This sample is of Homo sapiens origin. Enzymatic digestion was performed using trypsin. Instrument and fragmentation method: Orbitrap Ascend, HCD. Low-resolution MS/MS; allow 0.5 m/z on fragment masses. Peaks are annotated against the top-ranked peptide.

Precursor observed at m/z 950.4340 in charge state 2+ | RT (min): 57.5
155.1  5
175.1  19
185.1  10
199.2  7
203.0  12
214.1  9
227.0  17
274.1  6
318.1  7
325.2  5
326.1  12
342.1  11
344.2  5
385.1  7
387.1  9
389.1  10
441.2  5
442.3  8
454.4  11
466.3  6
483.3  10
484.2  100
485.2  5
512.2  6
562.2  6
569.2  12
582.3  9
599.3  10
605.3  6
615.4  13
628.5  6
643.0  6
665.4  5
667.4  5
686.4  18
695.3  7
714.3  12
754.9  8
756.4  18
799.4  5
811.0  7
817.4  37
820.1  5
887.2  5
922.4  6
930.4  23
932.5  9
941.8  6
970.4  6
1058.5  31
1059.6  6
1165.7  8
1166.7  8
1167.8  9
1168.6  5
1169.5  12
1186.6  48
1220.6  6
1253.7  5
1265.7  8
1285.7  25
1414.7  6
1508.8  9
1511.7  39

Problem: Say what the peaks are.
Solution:
- 387.1: y3
- 484.2: y4
- 599.3: y5
- 817.4: y7
- 930.4: y8
- 1058.5: y9
- 1186.6: y10
- 1285.7: y11
- 1414.7: y12
- 1511.7: y13
- 756.4: y13(2+)
- 203.0: b2
- 274.1: b3
- 389.1: b4
- 615.4: b6
- 714.3: b7
- 970.4: b9
- 582.3: y5-NH3
- 799.4: y7-H2O
- 1169.5: y10-NH3
- 175.1: a2
- 185.1: y1 or b2-H2O
- 686.4: y6 or a7
- 485.2: y4 isotope
- 1059.6: y9 isotope

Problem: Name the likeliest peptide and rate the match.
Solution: AMADPEVQQIMSDPAMR(+10.01)
Chance of being right: 99%